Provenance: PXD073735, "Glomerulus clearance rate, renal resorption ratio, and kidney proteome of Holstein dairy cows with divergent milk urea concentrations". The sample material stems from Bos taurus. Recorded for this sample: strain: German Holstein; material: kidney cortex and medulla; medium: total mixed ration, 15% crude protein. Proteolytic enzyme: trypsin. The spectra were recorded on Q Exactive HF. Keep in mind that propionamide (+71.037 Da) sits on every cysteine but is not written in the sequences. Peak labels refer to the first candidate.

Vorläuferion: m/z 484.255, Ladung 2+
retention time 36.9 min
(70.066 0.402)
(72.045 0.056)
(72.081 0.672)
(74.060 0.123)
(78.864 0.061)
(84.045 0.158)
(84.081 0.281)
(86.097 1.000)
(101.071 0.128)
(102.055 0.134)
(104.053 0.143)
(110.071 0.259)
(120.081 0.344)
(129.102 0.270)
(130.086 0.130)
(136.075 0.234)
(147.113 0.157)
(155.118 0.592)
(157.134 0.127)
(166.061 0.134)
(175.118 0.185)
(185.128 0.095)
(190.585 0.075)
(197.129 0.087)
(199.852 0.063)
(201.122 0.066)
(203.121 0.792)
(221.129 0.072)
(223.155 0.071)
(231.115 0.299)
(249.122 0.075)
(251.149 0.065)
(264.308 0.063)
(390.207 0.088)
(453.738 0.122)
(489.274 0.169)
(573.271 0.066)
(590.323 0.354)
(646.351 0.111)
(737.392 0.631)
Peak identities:
175.12 → y1
390.21 → y3
489.27 → y4
590.32 → y5
737.39 → y6
231.12 → b2
203.12 → a2
201.12 → internal TV
221.13 → internal FT-CO
249.12 → internal FT
72.08 → imm V
74.06 → imm T
84.05 → imm Q-NH3
101.07 → imm Q
104.05 → imm M
120.08 → imm F
Peptide call: VMFTVQSR
Estimated probability: 99%
PTMs: none
Molecular formula: C42H70N12O12S
Monoisotopic mass: 966.4957 Da
Residues the ladder does not order: V1-M2, Q6-S7